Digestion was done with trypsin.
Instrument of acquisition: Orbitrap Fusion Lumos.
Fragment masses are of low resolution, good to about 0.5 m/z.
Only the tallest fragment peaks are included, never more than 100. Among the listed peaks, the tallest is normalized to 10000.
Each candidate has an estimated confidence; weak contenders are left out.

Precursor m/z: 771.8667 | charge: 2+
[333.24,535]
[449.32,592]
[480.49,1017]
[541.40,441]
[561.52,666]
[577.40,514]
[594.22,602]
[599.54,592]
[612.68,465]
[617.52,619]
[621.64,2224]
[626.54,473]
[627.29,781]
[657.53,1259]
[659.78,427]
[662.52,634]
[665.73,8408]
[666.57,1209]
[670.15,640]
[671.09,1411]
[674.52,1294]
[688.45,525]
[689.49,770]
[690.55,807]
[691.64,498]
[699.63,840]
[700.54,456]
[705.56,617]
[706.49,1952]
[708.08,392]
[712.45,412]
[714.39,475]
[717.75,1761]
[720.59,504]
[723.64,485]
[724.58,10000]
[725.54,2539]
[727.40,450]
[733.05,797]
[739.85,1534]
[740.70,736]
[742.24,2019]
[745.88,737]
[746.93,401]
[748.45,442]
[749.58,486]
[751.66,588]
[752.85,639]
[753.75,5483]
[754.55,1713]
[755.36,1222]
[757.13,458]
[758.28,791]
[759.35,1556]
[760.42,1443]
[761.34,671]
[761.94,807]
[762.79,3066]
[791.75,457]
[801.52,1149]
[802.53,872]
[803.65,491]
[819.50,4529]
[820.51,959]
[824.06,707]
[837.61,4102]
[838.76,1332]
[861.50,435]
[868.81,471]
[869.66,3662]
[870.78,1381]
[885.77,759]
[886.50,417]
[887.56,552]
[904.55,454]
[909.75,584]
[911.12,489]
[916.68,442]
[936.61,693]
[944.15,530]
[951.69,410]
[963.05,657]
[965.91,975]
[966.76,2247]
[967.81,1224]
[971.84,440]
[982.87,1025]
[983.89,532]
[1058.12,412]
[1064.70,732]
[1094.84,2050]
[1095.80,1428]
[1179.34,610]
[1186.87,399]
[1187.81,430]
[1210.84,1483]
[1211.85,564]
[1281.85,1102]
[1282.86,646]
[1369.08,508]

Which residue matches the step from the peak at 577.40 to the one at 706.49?
The residue mass of glutamate (E) is 129.04, which matches the gap of 129.09.

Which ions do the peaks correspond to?
724.58 [y6], 819.50 [b7], 837.61 [y7], 762.79 [precursor-H2O++], 725.54 [y6 isotope], 966.76 [y8], 621.64 [y10++], 1094.84 [y9], 706.49 [b6], 1210.84 [b10], 1095.80 [y9 isotope], 671.09 [y11++], 838.76 [y7 isotope], 967.81 [y8 isotope], 801.52 [b7-H2O], 1281.85 [b11], 480.49 [y4], 820.51 [b7 isotope], 689.49 [b6-NH3], 1282.86 [b11 isotope], 449.32 [b4], 1211.85 [b10 isotope], 688.45 [b6-H2O], 577.40 [b5], 916.68 [b8]

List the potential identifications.
* SDVM[Oxidation]QELPFFASR	0.99

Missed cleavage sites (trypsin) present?
None present.

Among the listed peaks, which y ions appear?
y4, y6, y7, y8, y9, y10 and y11.

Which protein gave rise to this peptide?
Malate dehydrogenase (SELMODRAFT_133168, D8T6P0), residues 285 to 297 (other genes whose proteins hold it: 1).

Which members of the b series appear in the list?
b4, b5, b6, b7, b8, b10 and b11.